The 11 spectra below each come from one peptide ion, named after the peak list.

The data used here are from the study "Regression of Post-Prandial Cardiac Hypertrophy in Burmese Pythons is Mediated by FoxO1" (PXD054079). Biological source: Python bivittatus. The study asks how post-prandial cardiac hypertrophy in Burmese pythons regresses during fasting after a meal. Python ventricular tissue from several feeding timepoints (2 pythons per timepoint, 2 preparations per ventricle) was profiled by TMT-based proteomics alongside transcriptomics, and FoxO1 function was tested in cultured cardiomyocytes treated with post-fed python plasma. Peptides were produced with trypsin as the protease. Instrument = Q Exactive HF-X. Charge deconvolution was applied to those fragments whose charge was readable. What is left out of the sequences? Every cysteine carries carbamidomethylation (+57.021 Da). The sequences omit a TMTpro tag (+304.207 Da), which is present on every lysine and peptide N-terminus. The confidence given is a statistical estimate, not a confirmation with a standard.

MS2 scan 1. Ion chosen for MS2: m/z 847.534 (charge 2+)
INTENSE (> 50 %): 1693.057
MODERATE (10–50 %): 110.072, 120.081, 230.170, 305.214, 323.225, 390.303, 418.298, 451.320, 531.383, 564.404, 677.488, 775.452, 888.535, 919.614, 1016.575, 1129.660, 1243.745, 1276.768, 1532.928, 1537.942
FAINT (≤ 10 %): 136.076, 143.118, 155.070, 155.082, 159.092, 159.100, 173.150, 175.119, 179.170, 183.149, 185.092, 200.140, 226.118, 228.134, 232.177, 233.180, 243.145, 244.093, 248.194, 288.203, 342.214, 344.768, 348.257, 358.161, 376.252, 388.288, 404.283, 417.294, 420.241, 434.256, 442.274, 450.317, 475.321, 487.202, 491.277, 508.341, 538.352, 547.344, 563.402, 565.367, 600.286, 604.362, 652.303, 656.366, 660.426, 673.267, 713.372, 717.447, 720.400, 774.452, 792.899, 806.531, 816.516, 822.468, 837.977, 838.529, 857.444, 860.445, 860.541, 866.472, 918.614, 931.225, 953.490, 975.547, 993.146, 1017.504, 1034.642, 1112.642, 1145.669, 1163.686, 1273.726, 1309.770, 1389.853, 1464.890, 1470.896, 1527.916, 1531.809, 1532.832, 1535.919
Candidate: IIEDIEILK - very high
Molecular formula: C66[13C]14H138N12[15N]4O22
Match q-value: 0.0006
Order not shown by the fragments: none
Labelled peaks: intact tag 305.214 | internal-IED 358.161 | a(1) 390.303 | b(1) 418.298 | y(1) 451.320 | internal-EDIE 487.202 | b(2) 531.383 | y(2) 564.404 | b(3) 660.426 | y(3) 677.488 | b(4) 775.452 | y(4) 806.531 | parent-H2O++ 838.529 | a(5) 860.541 | b(5) 888.535 | y(5) 919.614 | y(6) 1034.642 | y(7)-H2O 1145.669 | y(7) 1163.686 | b(8) 1243.745 | y(8) 1276.768

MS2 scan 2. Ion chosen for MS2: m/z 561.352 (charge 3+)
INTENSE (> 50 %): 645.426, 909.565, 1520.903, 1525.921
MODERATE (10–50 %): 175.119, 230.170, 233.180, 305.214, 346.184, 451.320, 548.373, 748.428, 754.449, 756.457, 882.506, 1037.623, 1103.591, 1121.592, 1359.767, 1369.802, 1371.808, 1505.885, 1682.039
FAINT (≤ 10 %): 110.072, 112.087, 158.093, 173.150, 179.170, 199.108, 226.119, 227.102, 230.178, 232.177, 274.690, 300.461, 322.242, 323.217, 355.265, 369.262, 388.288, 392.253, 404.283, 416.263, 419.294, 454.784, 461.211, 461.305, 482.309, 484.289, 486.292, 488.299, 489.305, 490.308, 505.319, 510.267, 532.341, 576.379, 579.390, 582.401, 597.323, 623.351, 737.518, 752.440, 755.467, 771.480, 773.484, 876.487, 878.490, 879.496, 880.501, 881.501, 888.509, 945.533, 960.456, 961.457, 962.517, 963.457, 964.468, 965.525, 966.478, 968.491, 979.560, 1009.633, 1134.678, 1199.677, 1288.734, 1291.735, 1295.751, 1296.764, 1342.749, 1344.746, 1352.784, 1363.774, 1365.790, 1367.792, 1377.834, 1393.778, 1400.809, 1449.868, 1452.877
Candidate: KGDQPPK - very high
Molecular formula: C57[13C]21H131N13[15N]6O20
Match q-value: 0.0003
Order not shown by the fragments: none
Labelled peaks: y(2)++ 274.690 | intact tag 305.214 | y(3)++ 323.217 | b(1)++ 369.262 | y(1) 451.320 | y(2) 548.373 | y(3) 645.426 | b(1) 737.518 | y(4)-NH3 756.457 | y(4) 773.484 | y(5) 888.509 | b(3) 909.565 | y(6) 945.533 | a(4) 1009.633 | b(4) 1037.623 | b(5) 1134.678 | parent 1682.039

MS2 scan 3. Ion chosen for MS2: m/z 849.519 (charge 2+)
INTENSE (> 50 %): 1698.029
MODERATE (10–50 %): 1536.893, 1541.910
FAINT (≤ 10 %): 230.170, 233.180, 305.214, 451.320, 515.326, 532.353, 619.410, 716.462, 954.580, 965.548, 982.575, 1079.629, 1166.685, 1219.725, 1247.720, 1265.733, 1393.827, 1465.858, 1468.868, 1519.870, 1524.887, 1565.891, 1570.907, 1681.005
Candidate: ARPGPAGAPPAK - high
Molecular formula: C64[13C]14H130N18[15N]4O19
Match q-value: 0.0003
Order not shown by the fragments: A1-R2, P3-A8, P10-A11
Labelled peaks: intact tag 305.214 | y(1) 451.320 | b(2)-NH3 515.326 | b(2) 532.353 | y(3) 619.410 | y(4) 716.462 | a(8) 954.580 | b(8)-NH3 965.548 | b(8) 982.575 | b(9) 1079.629 | y(10) 1166.685 | a(11) 1219.725 | b(11) 1247.720 | parent 1698.029

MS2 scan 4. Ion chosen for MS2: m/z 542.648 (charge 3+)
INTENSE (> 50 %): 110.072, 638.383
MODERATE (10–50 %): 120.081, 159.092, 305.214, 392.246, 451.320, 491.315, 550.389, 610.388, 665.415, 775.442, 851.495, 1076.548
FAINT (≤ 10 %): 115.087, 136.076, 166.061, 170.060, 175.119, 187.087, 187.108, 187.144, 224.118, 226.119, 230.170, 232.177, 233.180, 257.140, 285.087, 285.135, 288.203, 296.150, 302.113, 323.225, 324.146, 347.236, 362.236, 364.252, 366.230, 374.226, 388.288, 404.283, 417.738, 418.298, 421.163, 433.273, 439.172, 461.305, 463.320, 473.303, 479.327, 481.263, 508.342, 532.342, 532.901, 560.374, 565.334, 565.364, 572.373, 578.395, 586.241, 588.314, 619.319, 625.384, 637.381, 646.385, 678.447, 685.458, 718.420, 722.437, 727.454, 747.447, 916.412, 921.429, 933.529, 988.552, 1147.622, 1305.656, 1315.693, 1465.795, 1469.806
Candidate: SVFHWDVK - very high
Molecular formula: C65[13C]14H118N14[15N]4O18
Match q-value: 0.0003
Order not shown by the fragments: none
Labelled peaks: immonium H 110.072 | immonium F 120.081 | immonium W 159.092 | internal-FH-CO 257.140 | internal-FH 285.135 | internal-HW-CO 296.150 | internal-WD 302.113 | intact tag 305.214 | internal-HW 324.146 | a(1) 364.252 | b(1) 392.246 | y(4)-NH3++ 417.738 | internal-HWD 439.172 | y(1) 451.320 | a(2) 463.320 | b(2)-H2O 473.303 | b(5)++ 481.263 | b(2) 491.315 | y(2) 550.389 | internal-FHWD 586.241 | b(7)++ 588.314 | a(3) 610.388 | b(3) 638.383 | y(3) 665.415 | a(4) 747.447 | b(4) 775.442 | y(4) 851.495 | y(5) 988.552 | b(6) 1076.548

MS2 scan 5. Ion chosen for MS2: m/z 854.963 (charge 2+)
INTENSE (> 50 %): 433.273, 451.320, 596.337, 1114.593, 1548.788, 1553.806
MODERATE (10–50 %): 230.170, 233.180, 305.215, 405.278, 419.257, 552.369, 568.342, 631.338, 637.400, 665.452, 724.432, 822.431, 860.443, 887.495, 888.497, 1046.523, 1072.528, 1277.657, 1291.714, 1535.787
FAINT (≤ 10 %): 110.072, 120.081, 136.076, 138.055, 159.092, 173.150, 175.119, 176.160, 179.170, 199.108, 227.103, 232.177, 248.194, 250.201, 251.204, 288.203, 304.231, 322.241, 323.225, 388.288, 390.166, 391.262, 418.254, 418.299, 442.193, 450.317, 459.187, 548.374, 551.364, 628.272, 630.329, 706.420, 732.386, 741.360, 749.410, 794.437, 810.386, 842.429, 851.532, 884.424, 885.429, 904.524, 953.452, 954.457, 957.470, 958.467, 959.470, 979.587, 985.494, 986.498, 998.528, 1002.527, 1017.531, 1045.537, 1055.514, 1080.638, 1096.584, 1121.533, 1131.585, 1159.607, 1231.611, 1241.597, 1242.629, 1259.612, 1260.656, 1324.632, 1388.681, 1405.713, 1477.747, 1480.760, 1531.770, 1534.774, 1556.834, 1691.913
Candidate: QYPEYSWK - very high
Molecular formula: C69[13C]14H119N13[15N]4O21
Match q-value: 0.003
Order not shown by the fragments: P3-E4
Labelled peaks: immonium Y 136.076 | immonium W 159.092 | intact tag 305.215 | internal-YPE 390.166 | a(1) 405.278 | b(1) 433.273 | y(1) 451.320 | a(2) 568.342 | b(2) 596.337 | y(2) 637.400 | y(3)-H2O 706.420 | y(3) 724.432 | a(4) 794.437 | b(4) 822.431 | y(4) 887.495 | b(5) 985.494 | b(5) M+1 986.498 | y(5)-H2O 998.528 | b(6) 1072.528

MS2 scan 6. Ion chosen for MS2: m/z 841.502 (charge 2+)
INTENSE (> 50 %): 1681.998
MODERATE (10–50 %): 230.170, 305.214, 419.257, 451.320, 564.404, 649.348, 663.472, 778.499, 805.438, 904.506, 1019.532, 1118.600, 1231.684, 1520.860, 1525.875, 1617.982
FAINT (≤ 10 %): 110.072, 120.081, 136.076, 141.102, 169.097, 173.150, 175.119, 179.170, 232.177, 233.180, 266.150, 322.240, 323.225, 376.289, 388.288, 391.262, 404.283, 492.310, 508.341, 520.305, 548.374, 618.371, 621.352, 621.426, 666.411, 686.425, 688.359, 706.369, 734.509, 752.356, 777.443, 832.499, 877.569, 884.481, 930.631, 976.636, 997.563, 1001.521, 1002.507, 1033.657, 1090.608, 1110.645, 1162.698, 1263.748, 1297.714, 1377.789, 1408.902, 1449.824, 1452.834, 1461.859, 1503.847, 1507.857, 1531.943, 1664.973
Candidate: NTEGVVDVLK - very high
Molecular formula: C62[13C]14H130N14[15N]4O23
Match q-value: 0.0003
Order not shown by the fragments: none
Labelled peaks: intact tag 305.214 | a(1) 391.262 | b(1) 419.257 | y(1) 451.320 | a(2) 492.310 | b(2) 520.305 | y(2) 564.404 | a(3) 621.352 | b(3) 649.348 | y(3) 663.472 | b(4)-H2O 688.359 | b(4) 706.369 | a(5) 777.443 | y(4) 778.499 | b(5) 805.438 | parent-H2O++ 832.499 | y(5) 877.569 | b(6) 904.506 | y(6) 976.636 | b(7)-H2O 1001.521 | b(7)-NH3 1002.507 | b(7) 1019.532 | y(7) 1033.657 | a(8) 1090.608 | b(8) 1118.600 | y(8) 1162.698 | b(9) 1231.684 | y(9) 1263.748 | parent 1681.998

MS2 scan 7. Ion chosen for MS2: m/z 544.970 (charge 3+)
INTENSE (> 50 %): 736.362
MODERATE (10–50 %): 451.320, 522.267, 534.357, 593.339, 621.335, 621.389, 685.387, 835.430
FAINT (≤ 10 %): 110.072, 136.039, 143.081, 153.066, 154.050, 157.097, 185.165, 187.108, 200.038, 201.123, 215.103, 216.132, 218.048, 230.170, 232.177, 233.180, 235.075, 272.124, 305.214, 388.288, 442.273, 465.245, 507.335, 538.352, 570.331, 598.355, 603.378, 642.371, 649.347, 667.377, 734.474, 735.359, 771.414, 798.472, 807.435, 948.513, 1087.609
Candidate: CGVDVISM(+15.99)K - very high
Molecular formula: C57[13C]14H123N13[15N]4O21S2
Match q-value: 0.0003
Order not shown by the fragments: none
Labelled peaks: internal-GV 157.097 | internal-VD-CO 187.108 | internal-IS 201.123 | internal-VD 215.103 | internal-SM(+15.99) 235.075 | internal-GVD 272.124 | intact tag 305.214 | y(1) 451.320 | b(1) 465.245 | b(2) 522.267 | y(2)-CH4SO 534.357 | a(3) 593.339 | y(2) 598.355 | b(3) 621.335 | y(3)-CH4SO 621.389 | y(3)-H2O 667.377 | y(3) 685.387 | y(4)-CH4SO 734.474 | b(4) 736.362 | y(4) 798.472 | a(5) 807.435 | b(5) 835.430 | b(6) 948.513

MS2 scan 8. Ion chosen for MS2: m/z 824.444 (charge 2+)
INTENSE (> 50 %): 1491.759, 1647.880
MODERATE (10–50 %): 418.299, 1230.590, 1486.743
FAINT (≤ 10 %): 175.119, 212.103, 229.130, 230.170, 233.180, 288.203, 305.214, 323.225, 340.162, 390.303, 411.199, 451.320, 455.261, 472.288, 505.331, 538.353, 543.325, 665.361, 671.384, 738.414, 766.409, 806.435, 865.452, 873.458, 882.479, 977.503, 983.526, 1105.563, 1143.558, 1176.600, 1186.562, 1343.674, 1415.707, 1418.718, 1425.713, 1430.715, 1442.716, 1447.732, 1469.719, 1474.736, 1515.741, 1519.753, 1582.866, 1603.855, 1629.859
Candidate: ISCTPNQAPTVR - very high
Molecular formula: C63[13C]7H119N19[15N]2O22S
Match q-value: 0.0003
Order not shown by the fragments: P5-N6, P9-V11
Labelled peaks: y(1) 175.119 | intact tag 305.214 | internal-PNQ 340.162 | a(1) 390.303 | internal-PNQA 411.199 | b(1) 418.299 | y(4)-NH3 455.261 | y(4) 472.288 | b(2) 505.331 | y(5) 543.325 | b(3) 665.361 | y(6) 671.384 | a(4) 738.414 | b(4) 766.409 | y(8)-NH3 865.452 | y(8) 882.479 | b(6) 977.503 | y(9) 983.526 | b(7) 1105.563 | y(10) 1143.558 | b(8) 1176.600 | y(11) 1230.590 | parent 1647.880

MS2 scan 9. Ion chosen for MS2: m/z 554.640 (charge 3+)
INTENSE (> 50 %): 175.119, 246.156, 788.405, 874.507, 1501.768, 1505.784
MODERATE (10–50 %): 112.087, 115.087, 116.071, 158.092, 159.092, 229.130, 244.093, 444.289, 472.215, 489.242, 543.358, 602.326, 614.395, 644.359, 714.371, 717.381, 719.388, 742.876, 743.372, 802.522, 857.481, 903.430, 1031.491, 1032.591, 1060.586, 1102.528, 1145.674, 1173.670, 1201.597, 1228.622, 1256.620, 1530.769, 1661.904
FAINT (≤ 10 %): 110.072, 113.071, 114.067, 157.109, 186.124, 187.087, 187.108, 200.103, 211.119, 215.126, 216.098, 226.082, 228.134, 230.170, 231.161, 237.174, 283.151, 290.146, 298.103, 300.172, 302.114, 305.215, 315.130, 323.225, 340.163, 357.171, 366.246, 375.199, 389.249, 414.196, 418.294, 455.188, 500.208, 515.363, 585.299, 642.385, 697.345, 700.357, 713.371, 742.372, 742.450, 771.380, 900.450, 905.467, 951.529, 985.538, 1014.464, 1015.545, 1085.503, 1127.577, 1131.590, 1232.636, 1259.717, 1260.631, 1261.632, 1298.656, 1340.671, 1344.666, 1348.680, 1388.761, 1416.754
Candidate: RVAQDWLNEAR - very high
Molecular formula: C66[13C]7H117N21[15N]2O21
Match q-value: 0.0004
Order not shown by the fragments: none
Labelled peaks: immonium R-NH3 112.087 | y(1)-H2O 157.109 | y(1)-NH3 158.092 | immonium W 159.092 | y(1) 175.119 | internal-AQ 200.103 | internal-QD-CO 216.098 | internal-LN 228.134 | y(2)-NH3 229.130 | b(1)++ 231.161 | internal-QD 244.093 | y(2) 246.156 | internal-WL 300.172 | internal-DW 302.114 | intact tag 305.215 | internal-AQD 315.130 | y(3) 375.199 | internal-VAQD 414.196 | y(4)-NH3 472.215 | y(4) 489.242 | b(2)-NH3 543.358 | y(5)-NH3 585.299 | y(5) 602.326 | b(3)-NH3 614.395 | b(8)++ 644.359 | b(4)-NH3 742.450 | y(6)-NH3 771.380 | y(6) 788.405 | b(5)-NH3 857.481 | b(5) 874.507 | y(7) 903.430 | y(8)-NH3 1014.464 | y(8) 1031.491 | a(6) 1032.591 | b(6) 1060.586 | y(9)-NH3 1085.503 | y(9) 1102.528 | a(7) 1145.674 | b(7) 1173.670 | y(10) 1201.597 | a(9) 1388.761 | b(9) 1416.754 | parent 1661.904

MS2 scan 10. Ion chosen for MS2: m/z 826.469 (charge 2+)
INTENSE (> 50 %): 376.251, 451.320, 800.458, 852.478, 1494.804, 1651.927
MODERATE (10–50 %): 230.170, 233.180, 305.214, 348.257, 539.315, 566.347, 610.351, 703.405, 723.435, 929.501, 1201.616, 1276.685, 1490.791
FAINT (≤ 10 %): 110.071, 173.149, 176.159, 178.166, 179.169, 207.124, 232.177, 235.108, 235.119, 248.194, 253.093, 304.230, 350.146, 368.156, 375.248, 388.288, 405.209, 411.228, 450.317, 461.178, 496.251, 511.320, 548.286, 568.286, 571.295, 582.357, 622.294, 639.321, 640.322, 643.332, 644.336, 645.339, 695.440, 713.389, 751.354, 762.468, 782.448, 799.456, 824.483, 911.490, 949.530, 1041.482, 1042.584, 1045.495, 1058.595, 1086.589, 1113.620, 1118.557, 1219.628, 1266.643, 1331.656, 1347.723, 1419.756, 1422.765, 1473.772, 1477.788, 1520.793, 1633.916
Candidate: AYAIEPHDK - very high
Molecular formula: C63[13C]14H120N14[15N]4O21
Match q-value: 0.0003
Order not shown by the fragments: none
Labelled peaks: immonium H 110.071 | internal-PH-CO 207.124 | internal-YA 235.108 | internal-PH 235.119 | internal-HD 253.093 | intact tag 305.214 | a(1) 348.257 | internal-PHD 350.146 | b(1) 376.251 | y(1) 451.320 | a(2) 511.320 | b(2) 539.315 | y(2) 566.347 | a(3) 582.357 | b(3) 610.351 | a(4) 695.440 | y(3) 703.405 | b(4) 723.435 | y(4)-H2O 782.448 | y(4) 800.458 | a(5) 824.483 | b(5) 852.478 | y(5)-H2O 911.490 | y(5) 929.501 | b(6) 949.530 | y(6) 1042.584 | a(7) 1058.595 | b(7) 1086.589 | y(7) 1113.620 | b(8) 1201.616 | y(8) 1276.685 | parent 1651.927

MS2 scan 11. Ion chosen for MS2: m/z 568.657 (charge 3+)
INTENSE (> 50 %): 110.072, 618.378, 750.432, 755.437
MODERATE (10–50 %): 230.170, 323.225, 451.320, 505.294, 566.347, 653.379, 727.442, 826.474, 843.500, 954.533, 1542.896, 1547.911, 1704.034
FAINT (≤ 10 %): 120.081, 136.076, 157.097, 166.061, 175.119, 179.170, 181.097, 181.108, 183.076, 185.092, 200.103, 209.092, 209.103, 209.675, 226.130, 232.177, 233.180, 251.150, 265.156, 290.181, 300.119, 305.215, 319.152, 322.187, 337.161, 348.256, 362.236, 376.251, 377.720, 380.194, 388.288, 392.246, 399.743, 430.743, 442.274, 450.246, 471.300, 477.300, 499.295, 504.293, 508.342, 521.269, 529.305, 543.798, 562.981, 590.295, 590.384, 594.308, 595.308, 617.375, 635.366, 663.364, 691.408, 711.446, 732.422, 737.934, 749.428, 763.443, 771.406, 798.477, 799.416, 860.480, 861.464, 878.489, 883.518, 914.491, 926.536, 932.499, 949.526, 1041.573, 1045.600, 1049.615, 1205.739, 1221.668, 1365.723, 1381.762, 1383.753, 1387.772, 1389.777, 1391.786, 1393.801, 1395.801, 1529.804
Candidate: AEIHAQPSDK - very high
Molecular formula: C62[13C]14H124N16[15N]4O23
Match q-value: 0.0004
Order not shown by the fragments: none
Labelled peaks: immonium H 110.072 | internal-PS-CO 157.097 | internal-HA-CO 181.108 | internal-PS 185.092 | internal-AQ 200.103 | internal-HA 209.103 | internal-IH 251.150 | internal-PSD 300.119 | intact tag 305.215 | internal-IHA 322.187 | internal-HAQ 337.161 | a(1) 348.256 | b(1) 376.251 | internal-EIH 380.194 | y(5)-H2O++ 430.743 | internal-IHAQ 450.246 | y(1) 451.320 | a(2) 477.300 | b(2) 505.294 | y(7)++ 543.798 | parent-NH3+++ 562.981 | y(2) 566.347 | a(3) 590.384 | b(3) 618.378 | y(3)-H2O 635.366 | y(3) 653.379 | a(4) 727.442 | y(4)-H2O 732.422 | y(4) 750.432 | b(4) 755.437 | a(5) 798.477 | b(5) 826.474 | y(5)-H2O 860.480 | y(5)-NH3 861.464 | y(5) 878.489 | a(6) 926.536 | y(6)-NH3 932.499 | y(6) 949.526 | b(6) 954.533